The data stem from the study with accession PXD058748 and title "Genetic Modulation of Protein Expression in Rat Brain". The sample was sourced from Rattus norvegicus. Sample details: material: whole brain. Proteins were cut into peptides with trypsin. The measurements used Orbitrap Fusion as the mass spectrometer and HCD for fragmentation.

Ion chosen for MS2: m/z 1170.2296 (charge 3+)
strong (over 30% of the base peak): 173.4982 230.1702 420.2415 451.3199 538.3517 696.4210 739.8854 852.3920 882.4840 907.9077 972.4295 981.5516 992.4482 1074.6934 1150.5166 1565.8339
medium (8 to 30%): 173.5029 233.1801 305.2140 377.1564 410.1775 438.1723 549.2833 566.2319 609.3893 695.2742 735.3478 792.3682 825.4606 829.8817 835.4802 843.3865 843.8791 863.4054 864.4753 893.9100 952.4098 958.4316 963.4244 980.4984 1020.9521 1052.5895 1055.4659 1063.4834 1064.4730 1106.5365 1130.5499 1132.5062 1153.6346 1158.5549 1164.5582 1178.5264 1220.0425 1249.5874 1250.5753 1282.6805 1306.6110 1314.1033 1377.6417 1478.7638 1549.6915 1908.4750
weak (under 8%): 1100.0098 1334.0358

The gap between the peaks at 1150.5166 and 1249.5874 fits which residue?
Between the peaks lies a gap of 99.0708, matching valine (V), for which the residue mass is 99.0684.

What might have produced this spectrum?
[+304.2071]-DEGEGAEASVGAGDHQEPSVETAVGESASK[+304.2071]
Confidence: confident

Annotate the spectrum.
882.4840 y6
972.4295 b17 2+
907.9077 b16 2+
420.2415 b1
696.4210 y4
538.3517 y2
451.3199 y1
981.5516 y7
1565.8339 y13
992.4482 b7
1150.5166 b9
1164.5582 parent-NH3 3+
1052.5895 y8
735.3478 b4
305.2140 intact tag
1064.4730 b19 2+
1063.4834 b8
609.3893 y3
843.8791 b15 2+
1249.5874 b10
863.4054 b6
1178.5264 b21 2+
549.2833 b2
963.4244 b17-H2O 2+
1549.6915 b14
792.3682 b5
1153.6346 y9
1055.4659 b19-H2O 2+
1132.5062 b9-H2O
1377.6417 b12
1282.6805 y10
1220.0425 b22-H2O 2+
825.4606 y5
438.1723 int(GDHQ)
864.4753 y6-H2O
1314.1033 b24 2+
980.4984 y16 2+
1306.6110 b11
1020.9521 b18 2+
1130.5499 y20 2+

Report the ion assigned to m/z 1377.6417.
The signal at m/z 1377.6417 corresponds to b12, namely the first 12 residues (DEGEGAEASVGA), charge 1+.

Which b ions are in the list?
b1, b2, b4, b5, b6, b7, b8, b9, b10, b11, b12, b14, b15, b16, b17, b18, b19, b21 and b24.

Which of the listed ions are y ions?
y1, y2, y3, y4, y5, y6, y7, y8, y9, y10, y13, y16 and y20.

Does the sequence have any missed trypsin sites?
No missed cleavages.